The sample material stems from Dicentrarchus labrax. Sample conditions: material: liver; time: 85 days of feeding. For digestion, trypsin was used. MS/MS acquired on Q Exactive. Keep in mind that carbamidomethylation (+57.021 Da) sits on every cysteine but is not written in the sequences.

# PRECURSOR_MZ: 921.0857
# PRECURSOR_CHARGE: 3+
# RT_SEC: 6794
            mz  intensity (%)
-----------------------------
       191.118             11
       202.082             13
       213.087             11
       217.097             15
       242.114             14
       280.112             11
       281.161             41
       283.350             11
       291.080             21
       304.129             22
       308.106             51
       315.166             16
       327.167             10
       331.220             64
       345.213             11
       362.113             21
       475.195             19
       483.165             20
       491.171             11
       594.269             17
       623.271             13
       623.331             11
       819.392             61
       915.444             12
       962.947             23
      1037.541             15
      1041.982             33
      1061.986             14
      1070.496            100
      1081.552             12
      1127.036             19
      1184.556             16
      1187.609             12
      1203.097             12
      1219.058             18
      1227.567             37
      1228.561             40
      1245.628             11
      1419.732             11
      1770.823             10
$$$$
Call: FCSNLGGTTADTMCPILEFEADRR
Posterior probability: 0.90
Modified residues: only the fixed ones | Chemical formula: C115H181N33O40S3 | Bond coverage: 8 of 23 | Neutral mass: 2760.235 Da | Stretches of unproven order: F1-C2, S3-N4, G7-T8, T9-D11, T12-C14, P15-D22
Fragment assignments: 331.220 y2 | 623.331 y10^2 | 819.392 y13^2 | 962.947 y16^2 | 1041.982 y18^2 | 1070.496 y19^2 | 1127.036 y20^2 | 1227.567 y22^2 | 308.106 b2 | 1061.986 y19-17^2 | 1219.058 y22-17^2 | 491.171 b4-18 | 280.112 a2 | 202.082 internal SN | 315.166 internal SNL | 362.113 internal CSN | 475.195 internal CSNL